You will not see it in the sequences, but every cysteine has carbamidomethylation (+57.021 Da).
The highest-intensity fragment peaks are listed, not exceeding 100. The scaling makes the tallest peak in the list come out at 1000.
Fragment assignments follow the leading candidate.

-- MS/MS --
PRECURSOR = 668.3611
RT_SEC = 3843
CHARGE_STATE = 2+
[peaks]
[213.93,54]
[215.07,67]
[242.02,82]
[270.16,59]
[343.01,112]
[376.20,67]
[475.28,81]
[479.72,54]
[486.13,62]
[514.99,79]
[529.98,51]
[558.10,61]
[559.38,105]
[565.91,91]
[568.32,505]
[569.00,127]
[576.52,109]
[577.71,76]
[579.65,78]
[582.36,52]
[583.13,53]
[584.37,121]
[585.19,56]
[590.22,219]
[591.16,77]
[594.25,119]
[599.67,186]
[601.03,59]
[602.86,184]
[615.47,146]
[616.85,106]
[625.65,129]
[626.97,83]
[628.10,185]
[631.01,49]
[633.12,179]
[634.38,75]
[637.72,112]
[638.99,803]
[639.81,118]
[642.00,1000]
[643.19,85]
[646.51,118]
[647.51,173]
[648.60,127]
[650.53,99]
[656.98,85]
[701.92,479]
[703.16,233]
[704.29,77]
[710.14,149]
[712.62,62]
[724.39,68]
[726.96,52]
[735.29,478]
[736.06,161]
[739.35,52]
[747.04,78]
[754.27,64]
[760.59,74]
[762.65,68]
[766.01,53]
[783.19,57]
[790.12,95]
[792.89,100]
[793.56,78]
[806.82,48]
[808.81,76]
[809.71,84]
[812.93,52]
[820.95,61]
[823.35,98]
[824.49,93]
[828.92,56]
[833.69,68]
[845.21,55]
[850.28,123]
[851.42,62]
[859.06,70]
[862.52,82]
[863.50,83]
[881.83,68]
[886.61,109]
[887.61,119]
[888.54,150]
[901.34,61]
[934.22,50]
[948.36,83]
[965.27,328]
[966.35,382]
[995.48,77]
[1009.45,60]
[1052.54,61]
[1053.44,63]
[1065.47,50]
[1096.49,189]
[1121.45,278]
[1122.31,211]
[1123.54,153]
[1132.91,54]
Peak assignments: no assignments
Proposed sequence: not identified
Observed mass: 1334.708 Da

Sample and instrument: Conditions of this sample: material: liver. Proteins were digested with trypsin. Ion dissociation was performed by CID. Low-resolution MS/MS; allow 0.5 m/z on fragment masses.